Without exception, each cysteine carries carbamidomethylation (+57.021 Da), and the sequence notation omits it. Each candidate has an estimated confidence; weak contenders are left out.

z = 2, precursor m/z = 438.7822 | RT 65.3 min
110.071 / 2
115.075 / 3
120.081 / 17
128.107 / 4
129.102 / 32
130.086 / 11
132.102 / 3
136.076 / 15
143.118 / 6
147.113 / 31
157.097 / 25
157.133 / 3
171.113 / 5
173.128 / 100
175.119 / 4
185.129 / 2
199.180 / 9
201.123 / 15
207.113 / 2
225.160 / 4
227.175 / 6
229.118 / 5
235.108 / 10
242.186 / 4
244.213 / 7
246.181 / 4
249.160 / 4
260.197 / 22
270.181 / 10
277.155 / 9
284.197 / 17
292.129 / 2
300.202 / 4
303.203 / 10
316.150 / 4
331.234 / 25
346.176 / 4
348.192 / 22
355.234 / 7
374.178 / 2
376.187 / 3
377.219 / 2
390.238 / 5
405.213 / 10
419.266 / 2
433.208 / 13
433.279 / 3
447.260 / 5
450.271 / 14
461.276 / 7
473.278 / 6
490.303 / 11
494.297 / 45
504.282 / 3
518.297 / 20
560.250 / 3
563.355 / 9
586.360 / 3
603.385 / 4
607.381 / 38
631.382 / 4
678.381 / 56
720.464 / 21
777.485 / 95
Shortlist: {"VGLLYALK": "almost certain, 99%"}
Modified residues: none | Chemical formula: C43H73N9O10 | Precursor mass error: +2.1 ppm | Share of listed intensity explained: 57% | Backbone bonds with an ion: 7 of 7 | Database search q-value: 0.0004
Peak annotations: y1 147.113, y2 260.197, y3 331.234, y4 494.297, y5 607.381, y6 720.464, y7 777.485, b2 157.097, b3 270.181, y1-NH3 130.086, a2 129.102, a3 242.186, internal GL-CO 143.118, internal AL-CO 157.133, internal GL 171.113, internal AL 185.129, internal LL-CO 199.180, internal YA-CO 207.113, internal LL 227.175, internal YA 235.108, internal LY-CO 249.160, internal LY 277.155, internal GLL 284.197, internal LYA 348.192, internal LLY 390.238, internal GLLY 447.260, internal LLYA 461.276, imm Y 136.076
Probably mixed in: SIDIFGVK [z=2] - b2 201.123, y2 246.181, y3 303.203, b3 316.150, y4 450.271, y5 563.355, y6 678.381

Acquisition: The sample was taken from Entamoeba histolytica HM-1:IMSS. Experimental condition: strain: HM-1:IMSS; material: trophozoites; genotype: empty vector (pEhEx-HA mock); treatment: DSP crosslinking; medium: BIS medium; extract: anti-HA co-immunoprecipitation eluate. Protein cleavage by trypsin. Acquisition was done on Orbitrap Fusion Lumos.